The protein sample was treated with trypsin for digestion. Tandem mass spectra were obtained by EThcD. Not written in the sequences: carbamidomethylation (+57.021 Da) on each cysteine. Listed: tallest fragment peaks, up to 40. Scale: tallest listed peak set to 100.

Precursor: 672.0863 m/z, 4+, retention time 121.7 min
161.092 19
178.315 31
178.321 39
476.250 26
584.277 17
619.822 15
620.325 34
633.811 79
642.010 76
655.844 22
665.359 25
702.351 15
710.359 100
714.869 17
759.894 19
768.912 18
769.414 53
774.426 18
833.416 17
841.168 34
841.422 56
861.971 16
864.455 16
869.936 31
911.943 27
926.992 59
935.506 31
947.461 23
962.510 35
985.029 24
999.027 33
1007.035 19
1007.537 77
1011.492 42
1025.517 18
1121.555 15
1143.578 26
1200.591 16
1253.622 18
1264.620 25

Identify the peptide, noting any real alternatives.
YYGHVDVLGYVGAYTFAQHLQQR
Confidence: 0.99

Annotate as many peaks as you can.
710.359 = y12++ | 633.811 = b11++ | 841.422 = y14++ | 1011.492 = c18++ | 869.936 = y15++ | 911.943 = c16++ | 1143.578 = z20++ | 665.359 = z5+ | 1264.620 = c22++ | 947.461 = b8+ | 759.894 = y13++ | 1253.622 = z22++ | 1025.517 = z18++ | 584.277 = b10++ | 833.416 = z14++ | 864.455 = z7+ | 1200.591 = c21++ | 702.351 = z12++